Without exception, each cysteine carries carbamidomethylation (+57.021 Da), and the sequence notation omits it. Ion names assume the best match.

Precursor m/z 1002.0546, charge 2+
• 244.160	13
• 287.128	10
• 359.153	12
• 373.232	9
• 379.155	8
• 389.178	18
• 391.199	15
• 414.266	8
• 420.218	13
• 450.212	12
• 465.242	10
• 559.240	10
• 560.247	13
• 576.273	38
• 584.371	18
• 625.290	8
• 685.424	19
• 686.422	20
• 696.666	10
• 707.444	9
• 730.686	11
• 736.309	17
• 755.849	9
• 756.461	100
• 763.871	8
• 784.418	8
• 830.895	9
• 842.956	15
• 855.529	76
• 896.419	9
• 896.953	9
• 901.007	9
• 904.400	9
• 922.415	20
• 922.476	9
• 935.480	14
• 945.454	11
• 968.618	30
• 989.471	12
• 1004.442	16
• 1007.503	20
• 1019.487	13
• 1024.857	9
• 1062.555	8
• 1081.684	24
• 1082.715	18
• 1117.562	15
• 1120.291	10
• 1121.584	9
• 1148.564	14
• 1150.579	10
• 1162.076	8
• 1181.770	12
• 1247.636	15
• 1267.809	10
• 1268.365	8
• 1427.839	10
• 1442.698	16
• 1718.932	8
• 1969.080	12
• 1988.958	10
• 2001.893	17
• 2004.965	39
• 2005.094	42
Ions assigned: 391.20 is int(QVY); 414.27 is y4; 559.24 is b5-NH3; 576.27 is b5; 584.37 is y6; 685.42 is y7; 736.31 is b6; 756.46 is y8; 855.53 is y9; 901.01 is y17-NH3++; 904.40 is b8-H2O; 922.42 is b8; 968.62 is y10; 1081.68 is y11; 1148.56 is b10; 1247.64 is b11; 1267.81 is y13; 1427.84 is y14; 1718.93 is y16
Match: GQVYQCSVLLVATGLAVPK
Chance of being right: 99%
Alternative assignments: -
PTMs: only the fixed ones
Elemental formula: C90H151N23O26S
Calculated monoisotopic mass: 2002.0921 Da
Precursor error: +1.3 ppm
Cleavages seen: 10 of 18
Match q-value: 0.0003
Measured neutral mass: 2002.095 Da
Order taken from the database: G1-V3, Y4-Q5, S7-V8, G14-L15, A16-K19

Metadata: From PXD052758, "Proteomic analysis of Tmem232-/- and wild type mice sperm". Source species: Mus musculus. Sample details: material: sperm from caudal epididymis; time: 8 weeks old; multiplexed genotypes: Tmem232 knockout and wild type. The peptides result from digestion with trypsin. MS/MS acquired on timsTOF Pro. Charge deconvolution was applied to those fragments whose charge was readable.